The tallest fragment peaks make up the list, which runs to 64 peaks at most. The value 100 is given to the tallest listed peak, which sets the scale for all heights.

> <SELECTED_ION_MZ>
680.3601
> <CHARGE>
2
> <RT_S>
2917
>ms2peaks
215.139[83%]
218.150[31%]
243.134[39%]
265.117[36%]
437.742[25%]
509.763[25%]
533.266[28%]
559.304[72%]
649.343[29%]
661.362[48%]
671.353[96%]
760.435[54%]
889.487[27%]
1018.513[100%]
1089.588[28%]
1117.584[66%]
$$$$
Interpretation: EIVEEVKEQTR [confident]
Modified residues: none; Molecular formula: C57H98N16O22; Theoretical neutral mass: 1358.7042 Da; Matched intensity: 81%; Cleavages seen: 6 of 10; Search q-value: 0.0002; From protein: Carbamoyl phosphate synthase large chain, C-terminal section (carB2, O67233); Position in protein: 247-257; Taxon: Aquifex aeolicus; Neutral mass: 1358.706 Da; Residues the ladder does not order: E1-I2, E8-R11
Explained peaks: 1018.513 -> y_8, 671.353 -> precursor-H2O^2, 215.139 -> a_2, 559.304 -> y_9^2, 1117.584 -> y_9, 760.435 -> y_6, 661.362 -> y_5, 243.134 -> b_2, 533.266 -> y_4, 889.487 -> y_7, 509.763 -> y_8^2

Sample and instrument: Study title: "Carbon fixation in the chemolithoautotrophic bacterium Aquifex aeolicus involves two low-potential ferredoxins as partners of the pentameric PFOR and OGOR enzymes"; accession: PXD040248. Species sampled: Aquifex aeolicus. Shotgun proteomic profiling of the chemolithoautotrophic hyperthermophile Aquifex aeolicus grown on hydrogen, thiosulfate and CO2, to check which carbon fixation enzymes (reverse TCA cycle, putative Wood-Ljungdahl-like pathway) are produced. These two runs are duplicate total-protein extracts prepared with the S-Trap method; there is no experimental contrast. The sample: strain: VF5; material: cells; medium: SME mineral medium with H2/CO2 and thiosulfate; time: late exponential phase; extract: soluble fraction. The proteins underwent trypsin digestion. Tandem mass spectra were obtained on Q Exactive by means of HCD fragmentation.